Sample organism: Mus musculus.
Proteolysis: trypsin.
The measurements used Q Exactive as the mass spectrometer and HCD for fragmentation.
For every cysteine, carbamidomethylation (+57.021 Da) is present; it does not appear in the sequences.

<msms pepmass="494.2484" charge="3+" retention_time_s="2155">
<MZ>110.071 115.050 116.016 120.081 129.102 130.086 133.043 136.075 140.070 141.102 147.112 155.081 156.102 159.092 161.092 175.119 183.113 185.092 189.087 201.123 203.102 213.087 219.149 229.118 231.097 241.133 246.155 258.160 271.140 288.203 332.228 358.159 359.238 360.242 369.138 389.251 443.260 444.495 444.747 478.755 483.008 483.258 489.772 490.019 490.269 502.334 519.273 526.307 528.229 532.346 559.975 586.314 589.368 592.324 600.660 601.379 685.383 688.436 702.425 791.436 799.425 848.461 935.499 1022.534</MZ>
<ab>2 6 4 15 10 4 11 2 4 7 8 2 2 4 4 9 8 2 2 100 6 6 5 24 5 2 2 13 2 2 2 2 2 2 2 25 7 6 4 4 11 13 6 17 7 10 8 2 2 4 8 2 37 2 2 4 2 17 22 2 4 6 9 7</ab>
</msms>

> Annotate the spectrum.
y1-H2O	129.102
y1-NH3	130.086
C(cam) immonium	133.043
y1	147.112
internal TS-CO	161.092
internal TS	189.087
a2	201.123
internal ET-CO	203.102
internal ET-H2O	213.087
b2	229.118
internal ET	231.097
b3	358.159
y2	389.251
internal SIK[GG]	443.260
y3	502.334
b5-H2O	528.229
y4	589.368
y5	688.436
y6	848.461
y7	935.499
y8	1022.534

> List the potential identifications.
DLETSSCVSIK[GG]K, 0.99